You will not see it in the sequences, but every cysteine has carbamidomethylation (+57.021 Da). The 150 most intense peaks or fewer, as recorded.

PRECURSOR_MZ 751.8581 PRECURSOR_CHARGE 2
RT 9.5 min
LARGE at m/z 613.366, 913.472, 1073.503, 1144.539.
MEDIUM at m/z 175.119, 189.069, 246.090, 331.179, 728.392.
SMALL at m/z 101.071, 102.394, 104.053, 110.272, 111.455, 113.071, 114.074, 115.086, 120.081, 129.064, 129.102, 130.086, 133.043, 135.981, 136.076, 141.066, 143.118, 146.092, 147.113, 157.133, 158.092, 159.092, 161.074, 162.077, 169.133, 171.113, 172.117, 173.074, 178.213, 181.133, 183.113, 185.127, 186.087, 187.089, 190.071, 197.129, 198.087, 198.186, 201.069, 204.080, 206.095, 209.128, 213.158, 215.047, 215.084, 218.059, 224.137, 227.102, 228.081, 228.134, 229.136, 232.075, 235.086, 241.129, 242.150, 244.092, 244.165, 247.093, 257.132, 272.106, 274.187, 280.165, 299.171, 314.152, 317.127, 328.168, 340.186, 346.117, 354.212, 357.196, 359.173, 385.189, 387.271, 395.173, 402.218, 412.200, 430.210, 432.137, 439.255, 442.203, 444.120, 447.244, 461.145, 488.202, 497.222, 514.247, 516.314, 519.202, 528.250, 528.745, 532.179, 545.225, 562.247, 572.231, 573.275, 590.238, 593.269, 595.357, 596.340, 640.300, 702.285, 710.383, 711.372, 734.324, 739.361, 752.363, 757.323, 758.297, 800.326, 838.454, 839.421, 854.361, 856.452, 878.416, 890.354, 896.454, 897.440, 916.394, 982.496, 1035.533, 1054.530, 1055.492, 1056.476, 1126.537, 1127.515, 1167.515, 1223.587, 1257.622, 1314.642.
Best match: GMGLACGQDPELVR [99%]
Mods: only the fixed ones
Chemical formula: C61H103N19O21S2
Intensity explained: 84%
Bond coverage: 12 of 13
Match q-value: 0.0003
Neutral mass: 1501.702 Da
Peaks accounted for:
immonium Q 101.071
immonium M 104.053
immonium C(cam) 133.043
int. GL-CO 143.118
int. LA-CO 157.133
y1-NH3 158.092
a2 161.074
a2 M+1 162.077
int. GL 171.113
int. GL M+1 172.117
y1 175.119
int. LA 185.127
int. GQ 186.087
b2 189.069
b2 M+1 190.071
int. AC-CO 204.080
int. LV 213.158
int. CG 218.059
int. PE 227.102
b3-H2O 228.081
int. AC 232.075
int. GLA 242.150
int. QD 244.092
b3 246.090
b3 M+1 247.093
y2 274.187
a4 331.179
int. PEL 340.186
int. CGQ 346.117
b4 359.173
y3 387.271
a5 402.218
b5-H2O 412.200
b5 430.210
int. PELV 439.255
int. CGQD 461.145
y4 516.314
y9-H2O(2+) 528.250
y9-NH3(2+) 528.745
a6 562.247
b6-H2O 572.231
b6 590.238
y5-H2O 595.357
y5-NH3 596.340
y5 613.366
y6-H2O 710.383
y6-NH3 711.372
y6 728.392
b8-NH3 758.297
y7-NH3 839.421
y7 856.452
b9 890.354
y8-NH3 896.454
y8 913.472
y9-H2O 1055.492
y9-NH3 1056.476
y9 1073.503
y10-H2O 1126.537
y10-NH3 1127.515
y10 1144.539
y11 1257.622
y12 1314.642

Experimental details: The sample: material: cells. Digestion enzyme: trypsin. Spectra from Orbitrap Fusion Lumos.